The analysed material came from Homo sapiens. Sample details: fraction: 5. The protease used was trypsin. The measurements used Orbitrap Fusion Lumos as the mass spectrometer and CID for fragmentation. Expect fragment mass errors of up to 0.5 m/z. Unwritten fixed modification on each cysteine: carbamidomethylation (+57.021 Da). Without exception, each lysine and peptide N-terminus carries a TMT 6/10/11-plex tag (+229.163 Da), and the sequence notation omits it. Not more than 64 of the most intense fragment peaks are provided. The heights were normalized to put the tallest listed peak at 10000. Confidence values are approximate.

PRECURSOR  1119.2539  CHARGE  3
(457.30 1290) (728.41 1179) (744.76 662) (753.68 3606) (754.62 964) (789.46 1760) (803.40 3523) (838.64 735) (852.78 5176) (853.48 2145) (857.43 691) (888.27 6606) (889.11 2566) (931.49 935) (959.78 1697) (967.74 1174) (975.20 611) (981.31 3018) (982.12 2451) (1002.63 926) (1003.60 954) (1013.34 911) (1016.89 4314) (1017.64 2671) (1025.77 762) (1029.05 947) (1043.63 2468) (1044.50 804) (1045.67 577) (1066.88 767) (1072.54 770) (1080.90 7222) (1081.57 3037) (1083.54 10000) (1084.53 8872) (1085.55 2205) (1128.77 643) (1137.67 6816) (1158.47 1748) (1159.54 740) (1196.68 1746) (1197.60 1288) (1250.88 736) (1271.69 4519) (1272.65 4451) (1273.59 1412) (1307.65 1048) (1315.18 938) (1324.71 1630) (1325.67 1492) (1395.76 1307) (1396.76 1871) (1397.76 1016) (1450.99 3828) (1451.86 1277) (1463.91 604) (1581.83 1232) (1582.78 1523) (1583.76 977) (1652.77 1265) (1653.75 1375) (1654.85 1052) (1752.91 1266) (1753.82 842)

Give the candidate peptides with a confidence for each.
TTPEGSELNIPHVVAWAQIPEETGLPQGR
P(correct): 0.99

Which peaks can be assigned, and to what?
457.30 -> y4, 728.41 -> y7, 753.68 -> b12^2, 803.40 -> b13^2 or y22-H2O^3, 852.78 -> b14^2, 857.43 -> y8, 888.27 -> b15^2, 931.49 -> b7, 981.31 -> b16^2, 1016.89 -> b17^2, 1080.90 -> b18^2, 1083.54 -> y10, 1158.47 -> b9, 1159.54 -> b9 13C, 1196.68 -> y11, 1197.60 -> y11 13C, 1271.69 -> b10, 1272.65 -> b10 13C, 1307.65 -> y12-NH3, 1324.71 -> y12, 1325.67 -> y12 13C, 1395.76 -> y13, 1581.83 -> y14, 1582.78 -> b28-NH3^2 or b28-H2O^2, 1652.77 -> y15, 1653.75 -> y15 13C

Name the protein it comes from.
Calmodulin-regulated spectrin-associated protein 2 (CAMSAP2, Q08AD1), residues 723 to 751.

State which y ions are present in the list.
y4, y7, y8, y10, y11, y12, y13, y14 and y15.